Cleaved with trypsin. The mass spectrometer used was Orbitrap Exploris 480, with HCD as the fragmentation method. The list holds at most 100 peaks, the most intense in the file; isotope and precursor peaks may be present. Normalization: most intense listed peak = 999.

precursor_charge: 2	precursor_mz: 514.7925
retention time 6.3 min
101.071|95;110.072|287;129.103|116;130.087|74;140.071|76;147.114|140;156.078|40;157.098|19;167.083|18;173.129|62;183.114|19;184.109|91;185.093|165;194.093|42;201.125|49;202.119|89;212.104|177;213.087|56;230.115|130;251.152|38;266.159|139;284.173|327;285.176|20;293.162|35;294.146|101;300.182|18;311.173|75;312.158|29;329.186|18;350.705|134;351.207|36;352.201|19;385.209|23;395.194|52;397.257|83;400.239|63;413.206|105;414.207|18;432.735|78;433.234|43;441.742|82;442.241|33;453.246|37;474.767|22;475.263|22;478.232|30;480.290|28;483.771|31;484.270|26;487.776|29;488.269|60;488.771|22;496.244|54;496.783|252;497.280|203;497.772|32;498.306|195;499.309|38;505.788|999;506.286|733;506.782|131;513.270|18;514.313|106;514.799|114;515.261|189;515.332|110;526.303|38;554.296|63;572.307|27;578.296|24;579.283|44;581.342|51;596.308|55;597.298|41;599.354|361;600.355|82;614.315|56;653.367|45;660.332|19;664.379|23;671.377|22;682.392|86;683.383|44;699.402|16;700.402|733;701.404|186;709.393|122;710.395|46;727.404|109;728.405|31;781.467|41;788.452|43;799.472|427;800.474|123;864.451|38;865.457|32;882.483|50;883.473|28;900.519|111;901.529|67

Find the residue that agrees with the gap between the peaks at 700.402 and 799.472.
The difference is 99.070, which corresponds to valine (V), residue mass 99.068.

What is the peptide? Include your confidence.
1. QTVTTTLHK	0.99

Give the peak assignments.
a1: 101.071
immonium H: 110.072
y1-H2O: 129.103
y1-NH3: 130.087
y1: 147.114
TV-CO internal: 173.129
TV-H2O internal: 183.114
TV internal: 201.125
a2: 202.119
b2-H2O: 212.104
b2-NH3: 213.087
b2: 230.115
LH internal: 251.152
y2: 284.173
y2 isotope: 285.176
y5^2: 300.182
b3-H2O: 311.173
b3-NH3: 312.158
b3: 329.186
y6^2: 350.705
y6^2 isotope: 351.207
TLH internal: 352.201
y3: 397.257
y7^2: 400.239
b4-NH3: 413.206
b4-NH3 isotope: 414.207
b8-H2O^2: 432.735
b8-H2O^2 isotope: 433.234
b8^2: 441.742
b8^2 isotope: 442.241
TTLH internal: 453.246
y4: 498.306
y4 isotope: 499.309
precursor-H2O^2: 505.788
precursor-H2O^2 isotope: 506.286
y5-H2O: 581.342
y5: 599.354
y5 isotope: 600.355
b6-H2O: 614.315
y6-H2O: 682.392
y6-NH3: 683.383
y6: 700.402
y6 isotope: 701.404
b7-H2O: 727.404
b7-H2O isotope: 728.405
y7-H2O: 781.467
y7: 799.472
y7 isotope: 800.474
y8: 900.519
y8 isotope: 901.529

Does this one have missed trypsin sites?
None present.